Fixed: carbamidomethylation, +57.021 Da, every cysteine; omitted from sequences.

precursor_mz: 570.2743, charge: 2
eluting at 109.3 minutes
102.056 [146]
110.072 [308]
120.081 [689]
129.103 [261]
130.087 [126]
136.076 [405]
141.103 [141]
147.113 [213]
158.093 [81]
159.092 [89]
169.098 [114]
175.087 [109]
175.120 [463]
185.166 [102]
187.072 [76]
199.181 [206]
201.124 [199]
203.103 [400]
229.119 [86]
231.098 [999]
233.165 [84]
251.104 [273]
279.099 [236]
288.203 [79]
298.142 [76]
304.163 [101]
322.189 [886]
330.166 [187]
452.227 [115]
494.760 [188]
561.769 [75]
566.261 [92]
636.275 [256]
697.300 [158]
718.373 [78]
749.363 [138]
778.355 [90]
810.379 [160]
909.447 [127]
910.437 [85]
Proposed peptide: TEVLMEN[Deamidated]FR
Probability correct: 90%
Not ruled out: none close
Modifications: deamidation on N7 | Formula: C49H78N12O17S | Theoretical neutral mass: 1138.5329 Da | Mass error: +1.0 ppm | Bonds covered: 6 of 8 | Protein: RuvB-like 1 (RUVBL1, Q9Y265) | Precursor neutral mass: 1138.534 Da | Order not shown by the fragments: T1-E2, E6-N7
Fragment ions:
231.098  b2
322.189  y2
120.081  Imm-F
175.120  y1
203.103  a2
201.124  int EV-CO
330.166  b3
810.379  y6
697.300  y5
102.056  Imm-E
909.447  y7
566.261  y4
229.119  int EV
158.093  y1-NH3
561.769  precursor-NH3(2+)

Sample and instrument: This sample is of Homo sapiens origin. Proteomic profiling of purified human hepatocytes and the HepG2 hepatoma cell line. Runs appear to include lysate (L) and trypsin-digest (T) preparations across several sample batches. Conditions of this sample: method: Q Exactive, LC-MS/MS. The digestion used trypsin. Fragmented using HCD.